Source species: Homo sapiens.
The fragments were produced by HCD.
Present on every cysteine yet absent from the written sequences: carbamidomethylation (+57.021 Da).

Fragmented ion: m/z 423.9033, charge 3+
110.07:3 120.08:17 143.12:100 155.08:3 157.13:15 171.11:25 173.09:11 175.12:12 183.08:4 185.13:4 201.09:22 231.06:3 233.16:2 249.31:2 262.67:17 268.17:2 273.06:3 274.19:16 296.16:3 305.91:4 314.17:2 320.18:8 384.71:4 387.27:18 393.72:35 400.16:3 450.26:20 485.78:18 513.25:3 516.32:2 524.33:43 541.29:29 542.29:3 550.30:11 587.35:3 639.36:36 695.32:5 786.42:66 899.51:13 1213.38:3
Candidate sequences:
1. GLEAIFDHIVR, probability 0.99
PTMs: none
Monoisotopic mass: 1268.6877 Da
Intensity explained: 94%
Species: Homo sapiens
Stretches of unproven order: G1-L2
Peak identities:
mz,ion
175.12,y1
274.19,y2
387.27,y3
524.33,y4
262.67,y4^2+
639.36,y5
320.18,y5^2+
786.42,y6
393.72,y6^2+
899.51,y7
450.26,y7^2+
485.78,y8^2+
550.30,y9^2+
171.11,b2
384.71,y6-H2O^2+
541.29,y9-H2O^2+
143.12,a2
157.13,internal AI-CO
173.09,internal EA-CO
183.08,internal EA-H2O
185.13,internal AI
201.09,internal EA
296.16,internal LEA-H2O
314.17,internal LEA
400.16,internal FDH
513.25,internal IFDH
110.07,Imm-H
120.08,Imm-F